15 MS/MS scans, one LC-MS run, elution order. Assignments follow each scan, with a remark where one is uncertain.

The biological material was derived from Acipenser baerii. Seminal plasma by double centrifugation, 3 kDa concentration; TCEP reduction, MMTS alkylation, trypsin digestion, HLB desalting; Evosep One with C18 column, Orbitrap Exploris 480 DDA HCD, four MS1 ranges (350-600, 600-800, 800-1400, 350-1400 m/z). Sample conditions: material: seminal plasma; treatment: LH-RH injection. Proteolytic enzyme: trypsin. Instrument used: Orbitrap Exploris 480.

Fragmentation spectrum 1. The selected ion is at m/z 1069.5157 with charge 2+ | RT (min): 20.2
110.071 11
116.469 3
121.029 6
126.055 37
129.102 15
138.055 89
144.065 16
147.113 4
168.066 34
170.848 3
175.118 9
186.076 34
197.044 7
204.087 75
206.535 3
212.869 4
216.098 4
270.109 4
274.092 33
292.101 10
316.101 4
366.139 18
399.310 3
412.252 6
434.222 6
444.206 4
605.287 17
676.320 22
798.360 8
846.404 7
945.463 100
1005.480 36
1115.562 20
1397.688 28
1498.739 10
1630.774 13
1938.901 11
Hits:
#1 GAAGPDGNTGPQGLP[Oxidation]GVAGNTGEK [tentative, 40%]
Peak identities: 945.463 is y10; 1005.480 is y22^2+; 1397.688 is y15; 676.320 is y7; 1115.562 is y12; 605.287 is y6; 129.102 is y1-H2O; 1938.901 is y21; 1498.739 is y16; 434.222 is y4; 270.109 is internal-GPD; 147.113 is y1

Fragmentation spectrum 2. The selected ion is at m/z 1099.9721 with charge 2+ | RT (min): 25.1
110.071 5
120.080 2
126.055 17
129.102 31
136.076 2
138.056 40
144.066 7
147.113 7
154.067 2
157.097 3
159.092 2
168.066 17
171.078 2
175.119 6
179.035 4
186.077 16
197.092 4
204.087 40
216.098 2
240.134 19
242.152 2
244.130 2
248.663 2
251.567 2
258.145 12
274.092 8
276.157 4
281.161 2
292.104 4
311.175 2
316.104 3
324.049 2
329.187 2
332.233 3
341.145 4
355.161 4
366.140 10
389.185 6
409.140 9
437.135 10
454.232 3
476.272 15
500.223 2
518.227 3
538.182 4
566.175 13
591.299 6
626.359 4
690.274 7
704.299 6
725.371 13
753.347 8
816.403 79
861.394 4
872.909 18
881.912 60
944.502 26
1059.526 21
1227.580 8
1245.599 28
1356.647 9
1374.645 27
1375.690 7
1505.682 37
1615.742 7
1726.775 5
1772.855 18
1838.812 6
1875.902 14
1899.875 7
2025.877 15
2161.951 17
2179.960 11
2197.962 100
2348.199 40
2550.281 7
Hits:
#1 GDC[Trioxidation]IEKMEADDKPQDLSEK [fairly confident, 85%]
Share of listed intensity explained: 49%
Backbone bonds with an ion: 13 of 18
Peak identities: 816.403 is y7; 881.912 is y15^2+; 1505.682 is y13; 129.102 is y1-H2O; 1245.599 is y11; 1374.645 is y12; 944.502 is y8; 1059.526 is y9; 872.909 is y15-H2O^2+; 476.272 is y4; 1875.902 is y16; 566.175 is b5; 258.145 is y2-H2O; 437.135 is b4; 409.140 is a4; 1356.647 is y12-H2O; 1227.580 is y11-H2O; 753.347 is y13^2+; 1615.742 is y14-H2O; 147.113 is y1; 591.299 is y5; 389.185 is internal-EKM; 341.145 is internal-PQD; 538.182 is a5; 276.157 is y2; 454.232 is internal-PQDL; 518.227 is internal-EKME; 244.130 is internal-DK; 324.049 is b3

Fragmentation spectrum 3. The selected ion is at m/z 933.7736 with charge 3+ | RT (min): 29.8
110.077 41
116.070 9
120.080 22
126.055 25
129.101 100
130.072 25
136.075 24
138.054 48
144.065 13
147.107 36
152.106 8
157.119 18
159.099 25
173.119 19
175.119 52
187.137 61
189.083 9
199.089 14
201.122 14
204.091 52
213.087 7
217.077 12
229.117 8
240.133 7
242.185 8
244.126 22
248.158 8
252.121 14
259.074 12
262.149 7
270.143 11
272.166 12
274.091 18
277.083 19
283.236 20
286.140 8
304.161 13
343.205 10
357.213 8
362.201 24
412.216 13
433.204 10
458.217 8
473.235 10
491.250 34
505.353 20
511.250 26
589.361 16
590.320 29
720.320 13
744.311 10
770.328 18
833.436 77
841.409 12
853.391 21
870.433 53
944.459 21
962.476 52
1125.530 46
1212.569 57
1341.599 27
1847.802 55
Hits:
#1 IKDVNDNAPTLEM[Oxidation]ESYEGSVVENTK at M+1 [fairly confident, 90%]
#2 IKDVNDNAP[Oxidation]TLEMESYEGSVVENTK at M+1 [doubtful, 5%]
Positional isomers that this scan does not fully resolve.
Share of listed intensity explained: 43%
Backbone bonds with an ion: 12 of 24
Peak identities (top candidate): 129.101 is y1-H2O; 833.436 is y8; 1212.569 is y11; 870.433 is b8; 962.476 is y9; 1125.530 is y10; 491.250 is y4; 590.320 is y5; 1341.599 is y12; 362.201 is y3; 136.075 is imm(Y); 244.126 is internal-GSV; 944.459 is y9-H2O; 853.391 is b8-NH3; 270.143 is internal-APT; 473.235 is y4-H2O; 116.070 is y2-NH3^2+; 242.185 is b2; 248.158 is y2; 357.213 is b3

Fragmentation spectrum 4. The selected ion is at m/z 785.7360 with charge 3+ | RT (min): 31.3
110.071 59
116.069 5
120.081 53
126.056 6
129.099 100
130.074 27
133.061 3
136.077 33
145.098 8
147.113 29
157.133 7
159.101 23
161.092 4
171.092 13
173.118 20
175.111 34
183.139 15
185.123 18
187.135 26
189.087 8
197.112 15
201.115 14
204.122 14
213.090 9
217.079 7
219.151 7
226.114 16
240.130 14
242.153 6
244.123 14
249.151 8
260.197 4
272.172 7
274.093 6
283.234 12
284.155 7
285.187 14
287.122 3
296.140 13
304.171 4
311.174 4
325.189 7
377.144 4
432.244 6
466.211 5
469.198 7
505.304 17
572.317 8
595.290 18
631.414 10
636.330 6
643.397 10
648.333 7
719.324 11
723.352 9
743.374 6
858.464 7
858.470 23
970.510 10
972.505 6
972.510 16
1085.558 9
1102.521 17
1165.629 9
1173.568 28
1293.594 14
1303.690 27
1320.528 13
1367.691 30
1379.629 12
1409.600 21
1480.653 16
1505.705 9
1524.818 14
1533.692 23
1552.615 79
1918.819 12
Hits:
#1 STERPAMVTEAPLNPLTN[Deamidated]REK [leaning, 80%]
Peak identities: 147.113 is y1; 1173.568 is b11; 858.470 is y7; 1102.521 is b10; 972.510 is y8; 1165.629 is y10-NH3; 189.087 is b2; 648.333 is y5; 161.092 is a2

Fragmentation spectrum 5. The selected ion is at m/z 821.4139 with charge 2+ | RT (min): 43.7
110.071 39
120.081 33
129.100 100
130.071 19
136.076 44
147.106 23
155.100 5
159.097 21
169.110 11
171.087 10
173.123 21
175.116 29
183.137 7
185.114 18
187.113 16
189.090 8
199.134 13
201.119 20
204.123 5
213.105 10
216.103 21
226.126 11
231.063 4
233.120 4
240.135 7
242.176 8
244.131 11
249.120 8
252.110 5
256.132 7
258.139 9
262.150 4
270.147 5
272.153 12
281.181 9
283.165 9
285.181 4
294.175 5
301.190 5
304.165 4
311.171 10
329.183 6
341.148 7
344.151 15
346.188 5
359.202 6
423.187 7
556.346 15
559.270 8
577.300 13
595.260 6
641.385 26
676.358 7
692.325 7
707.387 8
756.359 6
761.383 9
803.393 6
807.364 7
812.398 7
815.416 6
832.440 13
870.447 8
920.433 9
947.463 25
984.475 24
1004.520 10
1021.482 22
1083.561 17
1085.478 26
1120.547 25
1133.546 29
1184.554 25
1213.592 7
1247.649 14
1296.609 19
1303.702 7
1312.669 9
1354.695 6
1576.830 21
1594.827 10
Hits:
#1 TSVGDVVNNDPVVGNR [fairly confident, 90%]
Share of listed intensity explained: 13%
Backbone bonds with an ion: 8 of 15
Cleavage: one end was not made by the enzyme
Peak identities: 175.116 is y1; 641.385 is y6; 984.475 is y9; 1083.561 is y10; 189.090 is b2; 870.447 is y8; 559.270 is b6; 812.398 is p-H2O^2+; 1354.695 is y13; 346.188 is y3; 270.147 is b3-H2O

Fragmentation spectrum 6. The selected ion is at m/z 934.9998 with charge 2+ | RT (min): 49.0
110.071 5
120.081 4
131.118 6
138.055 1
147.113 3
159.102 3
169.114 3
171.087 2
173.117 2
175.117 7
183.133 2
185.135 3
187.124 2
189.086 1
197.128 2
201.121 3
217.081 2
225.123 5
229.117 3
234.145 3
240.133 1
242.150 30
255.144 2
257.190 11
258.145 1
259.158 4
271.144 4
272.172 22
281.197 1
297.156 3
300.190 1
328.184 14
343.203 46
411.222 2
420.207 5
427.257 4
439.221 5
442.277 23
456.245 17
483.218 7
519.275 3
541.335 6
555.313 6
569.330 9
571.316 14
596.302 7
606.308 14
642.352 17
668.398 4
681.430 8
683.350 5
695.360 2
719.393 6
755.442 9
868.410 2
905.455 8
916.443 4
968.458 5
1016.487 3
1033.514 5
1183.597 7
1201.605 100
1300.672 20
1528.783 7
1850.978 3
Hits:
#1 LQVDIVPAQGEISVGESK [confident, 99%]
Share of listed intensity explained: 57%
Backbone bonds with an ion: 13 of 17
Cleavage: one end was not made by the enzyme
Peak identities: 1201.605 is y12; 242.150 is b2; 1300.672 is y13; 456.245 is b4; 328.184 is internal-VDI; 606.308 is y6; 569.330 is b5; 905.455 is y9; 596.302 is internal-PAQGEI; 1528.783 is y15; 1183.597 is y12-H2O; 483.218 is internal-PAQGE; 719.393 is y7; 541.335 is a5; 420.207 is y4; 439.221 is b4-NH3; 1033.514 is y10; 225.123 is b2-NH3; 427.257 is internal-VDIV; 668.398 is b6; 519.275 is y5; 297.156 is internal-PAQ; 147.113 is y1; 1016.487 is y10-NH3; 201.121 is internal-IS; 229.117 is internal-DI; 234.145 is y2; 217.081 is internal-ES; 197.128 is internal-VP; 300.190 is internal-ISV; 189.086 is internal-ES-CO

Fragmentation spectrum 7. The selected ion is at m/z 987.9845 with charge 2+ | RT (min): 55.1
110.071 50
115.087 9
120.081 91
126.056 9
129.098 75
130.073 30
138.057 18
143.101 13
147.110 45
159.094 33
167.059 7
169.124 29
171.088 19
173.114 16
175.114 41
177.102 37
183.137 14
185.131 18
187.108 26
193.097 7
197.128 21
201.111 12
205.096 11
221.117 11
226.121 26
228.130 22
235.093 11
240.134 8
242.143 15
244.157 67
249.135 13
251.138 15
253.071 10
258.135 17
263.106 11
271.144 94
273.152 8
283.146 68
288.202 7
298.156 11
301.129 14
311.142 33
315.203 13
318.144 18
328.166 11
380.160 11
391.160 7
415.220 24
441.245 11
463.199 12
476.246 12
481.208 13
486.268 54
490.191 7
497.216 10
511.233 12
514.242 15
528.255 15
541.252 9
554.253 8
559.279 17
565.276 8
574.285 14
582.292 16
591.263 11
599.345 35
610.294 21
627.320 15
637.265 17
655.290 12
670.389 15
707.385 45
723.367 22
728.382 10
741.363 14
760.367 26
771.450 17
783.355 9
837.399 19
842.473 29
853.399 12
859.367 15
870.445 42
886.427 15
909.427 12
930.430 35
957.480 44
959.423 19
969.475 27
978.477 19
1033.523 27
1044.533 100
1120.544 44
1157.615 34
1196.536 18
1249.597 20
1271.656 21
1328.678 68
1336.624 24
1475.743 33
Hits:
#1 YFSTFGNLSN[Deamidated]ATAIAGNPK at M+1 [fairly confident, 90%]
Share of listed intensity explained: 30%
Backbone bonds with an ion: 11 of 18
Peak identities: 1044.533 is y11; 120.081 is imm(F); 283.146 is a2; 1328.678 is y14; 486.268 is y5; 147.110 is y1; 599.345 is y6; 930.430 is b8; 1157.615 is y12; 311.142 is b2; 1475.743 is y15; 842.473 is y9; 1271.656 is y13; 978.477 is p-H2O^2+; 670.389 is y7; 627.320 is y13-H2O^2+; 481.208 is b4-H2O; 380.160 is b3-H2O

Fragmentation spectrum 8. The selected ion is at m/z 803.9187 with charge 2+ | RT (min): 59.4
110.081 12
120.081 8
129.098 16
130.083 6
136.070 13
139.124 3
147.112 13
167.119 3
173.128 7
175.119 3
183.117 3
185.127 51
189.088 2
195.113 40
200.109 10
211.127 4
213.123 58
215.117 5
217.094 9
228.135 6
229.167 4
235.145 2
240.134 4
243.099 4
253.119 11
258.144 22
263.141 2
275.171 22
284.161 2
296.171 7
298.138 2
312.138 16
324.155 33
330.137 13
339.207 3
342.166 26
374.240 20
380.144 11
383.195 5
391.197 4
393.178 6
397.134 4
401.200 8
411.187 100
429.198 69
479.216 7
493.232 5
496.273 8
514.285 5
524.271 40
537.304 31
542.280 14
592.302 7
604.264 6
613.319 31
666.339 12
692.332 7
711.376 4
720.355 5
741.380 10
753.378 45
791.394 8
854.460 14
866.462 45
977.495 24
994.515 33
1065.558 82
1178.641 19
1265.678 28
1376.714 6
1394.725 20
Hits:
#1 [Delta:H(2)C(2)]-VSESLAQLSEYVQK [fairly confident, 90%]
Share of listed intensity explained: 79%
Backbone bonds with an ion: 11 of 13
Peak identities: 411.187 is b4-H2O; 1065.558 is y9; 429.198 is b4; 213.123 is b2; 185.127 is a2; 753.378 is y6; 866.462 is y7; 524.271 is b5-H2O; 195.113 is b2-H2O; 324.155 is b3-H2O; 994.515 is y8; 613.319 is b6; 537.304 is y4; 1265.678 is y11; 342.166 is b3; 977.495 is y8-NH3; 275.171 is y2; 258.144 is y2-NH3; 1394.725 is y12; 374.240 is y3; 1178.641 is y10; 542.280 is b5; 854.460 is b8; 147.112 is y1; 380.144 is internal-SEY; 741.380 is b7; 401.200 is a4; 479.216 is internal-SEYV; 1376.714 is y12-H2O; 228.135 is internal-VQ; 493.232 is internal-LSEY; 514.285 is a5; 391.197 is internal-YVQ; 263.141 is internal-YV; 235.145 is internal-YV-CO

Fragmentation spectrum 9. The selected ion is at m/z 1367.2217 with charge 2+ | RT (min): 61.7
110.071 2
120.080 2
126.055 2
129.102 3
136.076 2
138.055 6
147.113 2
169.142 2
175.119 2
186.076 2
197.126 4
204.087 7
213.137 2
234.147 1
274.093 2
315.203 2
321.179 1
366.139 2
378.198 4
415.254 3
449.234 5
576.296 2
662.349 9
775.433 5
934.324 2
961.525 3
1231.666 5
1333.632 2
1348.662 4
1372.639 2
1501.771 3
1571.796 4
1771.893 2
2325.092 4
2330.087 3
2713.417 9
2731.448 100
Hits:
#1 VLSFALSEEVRPQDTVSVIGGVAGSSK at M+1 [fairly confident, 90%]
Share of listed intensity explained: 23%
Backbone bonds with an ion: 10 of 26
Peak identities: 662.349 is y8; 1231.666 is b11; 775.433 is y9; 449.234 is y5; 1571.796 is b14; 378.198 is y4; 129.102 is y1-H2O; 1501.771 is y16; 961.525 is y11; 147.113 is y1; 1771.893 is b16; 120.080 is imm(F); 234.147 is y2; 321.179 is y3

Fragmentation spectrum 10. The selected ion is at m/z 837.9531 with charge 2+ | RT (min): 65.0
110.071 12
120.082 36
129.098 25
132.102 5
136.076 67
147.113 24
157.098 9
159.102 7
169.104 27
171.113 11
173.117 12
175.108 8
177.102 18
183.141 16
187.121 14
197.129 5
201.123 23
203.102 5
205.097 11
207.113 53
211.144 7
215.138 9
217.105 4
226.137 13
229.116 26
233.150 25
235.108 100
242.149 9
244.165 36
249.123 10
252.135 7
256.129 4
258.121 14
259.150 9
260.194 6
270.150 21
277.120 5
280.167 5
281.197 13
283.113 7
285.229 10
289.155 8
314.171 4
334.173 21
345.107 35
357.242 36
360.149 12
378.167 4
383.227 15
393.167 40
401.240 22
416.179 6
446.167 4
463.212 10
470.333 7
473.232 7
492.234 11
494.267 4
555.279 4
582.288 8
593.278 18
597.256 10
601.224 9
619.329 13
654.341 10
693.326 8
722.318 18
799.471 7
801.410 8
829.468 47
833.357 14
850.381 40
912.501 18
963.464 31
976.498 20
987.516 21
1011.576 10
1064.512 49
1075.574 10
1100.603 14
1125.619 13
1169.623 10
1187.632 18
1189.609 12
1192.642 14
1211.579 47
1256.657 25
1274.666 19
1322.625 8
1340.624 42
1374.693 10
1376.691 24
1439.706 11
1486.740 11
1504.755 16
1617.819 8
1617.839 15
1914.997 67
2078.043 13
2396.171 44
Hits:
#1 VSLGQNVM[Oxidation]PIC[Methylthio]LPLK at M+1 [fairly confident, 90%]
Share of listed intensity explained: 11%
Backbone bonds with an ion: 9 of 14
Peak identities: 829.468 is y7; 147.113 is y1; 976.498 is y8; 912.501 is y8-CH4SO; 1125.619 is y10-CH4SO; 619.329 is y5; 1189.609 is y10; 1374.693 is y12; 1011.576 is y9-CH4SO; 1075.574 is y9; 582.288 is b6-NH3; 470.333 is y4; 260.194 is y2

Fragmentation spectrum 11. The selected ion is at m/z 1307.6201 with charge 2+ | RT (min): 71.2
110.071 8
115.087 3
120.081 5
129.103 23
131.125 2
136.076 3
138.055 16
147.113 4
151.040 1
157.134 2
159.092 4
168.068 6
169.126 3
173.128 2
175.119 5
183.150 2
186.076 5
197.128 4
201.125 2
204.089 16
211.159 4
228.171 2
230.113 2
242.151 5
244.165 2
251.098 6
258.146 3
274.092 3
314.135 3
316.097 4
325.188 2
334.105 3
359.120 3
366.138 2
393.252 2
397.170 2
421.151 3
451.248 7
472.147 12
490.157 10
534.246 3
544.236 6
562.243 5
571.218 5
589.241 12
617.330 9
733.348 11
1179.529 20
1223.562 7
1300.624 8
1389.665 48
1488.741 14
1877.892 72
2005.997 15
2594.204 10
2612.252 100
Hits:
#1 DSMSSVKPYEVPIPYADVVNPC[Methylthio]R at M+2 [fairly confident, 90%]
Share of listed intensity explained: 39%
Backbone bonds with an ion: 8 of 22
Peak identities: 1877.892 is y16; 1389.665 is y12; 1179.529 is y10; 2005.997 is y17; 1488.741 is y13; 733.348 is y6; 490.157 is b5-H2O; 1223.562 is b11; 175.119 is y1; 316.097 is b3-H2O; 136.076 is imm(Y); 334.105 is b3

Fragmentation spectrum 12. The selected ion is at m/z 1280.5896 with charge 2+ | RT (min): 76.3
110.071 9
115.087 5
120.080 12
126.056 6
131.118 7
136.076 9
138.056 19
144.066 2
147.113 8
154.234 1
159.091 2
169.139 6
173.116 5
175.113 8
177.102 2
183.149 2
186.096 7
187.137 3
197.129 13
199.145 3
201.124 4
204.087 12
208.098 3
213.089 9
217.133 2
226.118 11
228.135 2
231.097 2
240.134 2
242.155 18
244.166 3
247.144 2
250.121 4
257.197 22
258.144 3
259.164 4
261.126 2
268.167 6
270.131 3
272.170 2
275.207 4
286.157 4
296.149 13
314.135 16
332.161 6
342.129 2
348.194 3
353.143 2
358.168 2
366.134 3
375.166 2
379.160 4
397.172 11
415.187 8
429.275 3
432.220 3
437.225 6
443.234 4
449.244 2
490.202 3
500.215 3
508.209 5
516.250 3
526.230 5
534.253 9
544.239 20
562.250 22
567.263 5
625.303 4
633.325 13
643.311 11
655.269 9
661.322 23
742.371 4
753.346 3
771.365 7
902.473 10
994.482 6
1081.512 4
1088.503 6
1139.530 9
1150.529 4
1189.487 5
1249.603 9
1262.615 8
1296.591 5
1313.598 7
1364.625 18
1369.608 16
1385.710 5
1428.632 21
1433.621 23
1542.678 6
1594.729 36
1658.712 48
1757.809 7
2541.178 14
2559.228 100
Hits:
#1 IQPDTTFVPQPFSPDM[Oxidation]FHLDPD [tentative, 40%]
Peak identities: 1658.712 is y14; 1594.729 is y14-CH4SO; 1433.621 is y12; 242.155 is b2; 120.080 is imm(F); 902.473 is b8; 213.089 is y2-H2O; 110.071 is imm(H); 1757.809 is y15; 1189.487 is y10; 231.097 is y2

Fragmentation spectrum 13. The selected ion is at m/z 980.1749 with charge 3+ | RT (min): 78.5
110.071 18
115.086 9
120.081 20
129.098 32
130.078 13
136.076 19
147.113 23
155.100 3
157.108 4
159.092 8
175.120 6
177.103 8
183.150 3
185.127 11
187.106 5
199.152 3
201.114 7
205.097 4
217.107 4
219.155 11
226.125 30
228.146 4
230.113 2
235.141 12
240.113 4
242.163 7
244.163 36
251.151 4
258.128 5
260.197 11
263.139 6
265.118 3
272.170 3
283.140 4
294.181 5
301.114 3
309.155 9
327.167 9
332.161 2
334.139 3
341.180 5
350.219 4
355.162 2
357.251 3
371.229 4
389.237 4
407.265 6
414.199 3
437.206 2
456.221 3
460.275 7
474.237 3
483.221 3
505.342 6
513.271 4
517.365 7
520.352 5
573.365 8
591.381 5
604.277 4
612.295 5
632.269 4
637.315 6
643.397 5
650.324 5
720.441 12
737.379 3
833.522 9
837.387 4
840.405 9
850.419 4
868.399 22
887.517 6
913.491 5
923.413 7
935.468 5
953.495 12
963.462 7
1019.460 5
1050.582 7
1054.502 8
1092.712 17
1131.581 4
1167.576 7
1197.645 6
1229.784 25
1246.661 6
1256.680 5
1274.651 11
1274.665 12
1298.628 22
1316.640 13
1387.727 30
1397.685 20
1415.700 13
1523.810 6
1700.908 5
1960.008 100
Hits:
#1 VYITWLHSDNSVPQTFYTTTNLIPK [fairly confident, 90%]
Share of listed intensity explained: 29%
Backbone bonds with an ion: 10 of 24
Cleavage: one end was not made by the enzyme
Peak identities: 244.163 is y2; 147.113 is y1; 1298.628 is b11-H2O; 120.081 is imm(F); 1397.685 is b12-H2O; 136.076 is imm(Y); 110.071 is imm(H); 1415.700 is b12; 1316.640 is b11; 235.141 is a2; 327.167 is internal-PQT; 309.155 is internal-PQT-H2O; 159.092 is imm(W); 1050.582 is y9; 887.517 is y8; 1523.810 is y13; 263.139 is b2; 1197.645 is y10; 913.491 is b7; 357.251 is y3; 474.237 is internal-PQTF

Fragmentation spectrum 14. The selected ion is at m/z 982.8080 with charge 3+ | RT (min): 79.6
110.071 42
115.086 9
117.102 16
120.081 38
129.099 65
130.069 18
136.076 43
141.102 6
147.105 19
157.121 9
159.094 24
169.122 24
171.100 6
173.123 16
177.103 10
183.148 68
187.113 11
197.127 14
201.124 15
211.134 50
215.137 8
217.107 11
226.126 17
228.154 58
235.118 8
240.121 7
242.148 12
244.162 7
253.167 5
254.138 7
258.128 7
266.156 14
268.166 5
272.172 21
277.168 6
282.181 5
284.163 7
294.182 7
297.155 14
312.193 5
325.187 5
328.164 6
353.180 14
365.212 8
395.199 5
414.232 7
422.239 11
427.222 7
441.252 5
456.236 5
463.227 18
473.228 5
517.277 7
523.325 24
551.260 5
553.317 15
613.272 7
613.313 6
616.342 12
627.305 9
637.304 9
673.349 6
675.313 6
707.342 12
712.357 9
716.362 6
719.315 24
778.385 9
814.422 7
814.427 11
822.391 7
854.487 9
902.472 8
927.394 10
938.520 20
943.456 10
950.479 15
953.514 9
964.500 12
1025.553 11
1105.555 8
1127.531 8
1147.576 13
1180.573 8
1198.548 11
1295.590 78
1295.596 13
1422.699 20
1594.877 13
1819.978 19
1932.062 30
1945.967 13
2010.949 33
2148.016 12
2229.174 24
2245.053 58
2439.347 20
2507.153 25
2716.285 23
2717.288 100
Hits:
#1 VQPIC[Methylthio]LPHPDEVFKPGTLC[Methylthio]TTTGWGR at M+2 [leaning, 70%]
Peak identities: 2717.288 is y24; 1295.590 is y12; 2245.053 is y20; 110.071 is imm(H); 120.081 is imm(F); 2010.949 is y18; 2507.153 is y22; 159.094 is imm(W); 707.342 is internal-PIC[Methylthio]LPH; 2148.016 is y19; 1198.548 is y11; 927.394 is y8; 778.385 is y7; 712.357 is y13^2+; 902.472 is b16^2+; 675.313 is internal-PHPDEV; 716.362 is internal-PDEVFK; 325.187 is b3; 473.228 is internal-PIC[Methylthio]L

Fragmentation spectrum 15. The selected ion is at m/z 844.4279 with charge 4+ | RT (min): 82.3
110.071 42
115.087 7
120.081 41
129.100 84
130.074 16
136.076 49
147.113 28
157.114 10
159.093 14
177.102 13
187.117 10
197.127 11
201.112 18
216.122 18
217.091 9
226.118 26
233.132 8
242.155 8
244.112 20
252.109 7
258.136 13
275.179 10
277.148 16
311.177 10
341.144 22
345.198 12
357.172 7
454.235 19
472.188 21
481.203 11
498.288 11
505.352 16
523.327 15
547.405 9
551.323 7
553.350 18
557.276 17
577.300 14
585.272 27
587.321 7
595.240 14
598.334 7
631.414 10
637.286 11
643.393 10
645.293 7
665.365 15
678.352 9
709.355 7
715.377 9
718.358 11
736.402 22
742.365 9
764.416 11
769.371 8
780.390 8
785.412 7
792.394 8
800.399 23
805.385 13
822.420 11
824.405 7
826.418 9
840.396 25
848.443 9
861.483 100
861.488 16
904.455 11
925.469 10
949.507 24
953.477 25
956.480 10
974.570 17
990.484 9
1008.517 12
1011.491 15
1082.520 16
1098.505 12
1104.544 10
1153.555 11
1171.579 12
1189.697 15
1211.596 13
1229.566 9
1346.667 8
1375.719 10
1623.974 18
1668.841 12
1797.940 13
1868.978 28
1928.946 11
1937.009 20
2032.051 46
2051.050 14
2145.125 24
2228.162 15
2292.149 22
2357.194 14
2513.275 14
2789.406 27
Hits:
#1 MPQDLPSALEM[Oxidation]LYADHNEISKLPVNYLQK at M+1 [fairly confident, 95%]
Share of listed intensity explained: 40%
Backbone bonds with an ion: 17 of 28
Peak identities: 861.483 is y7; 136.076 is imm(Y); 2032.051 is y17; 110.071 is imm(H); 147.113 is y1; 1868.978 is y16; 585.272 is b5; 2789.406 is y24; 840.396 is b8; 953.477 is b9; 2145.125 is y18; 2292.149 is y19; 341.144 is internal-PQD; 472.188 is b4; 974.570 is y8; 557.276 is a5; 1082.520 is b10; 665.365 is y5; 2228.162 is y19-CH4SO; 1189.697 is y10; 1797.940 is y15; 764.416 is y6; 1229.566 is b11; 715.377 is internal-PVNYLQ; 1346.667 is y23^2+; 551.323 is y4; 645.293 is internal-PSALEM[Oxidation]; 587.321 is internal-PVNYL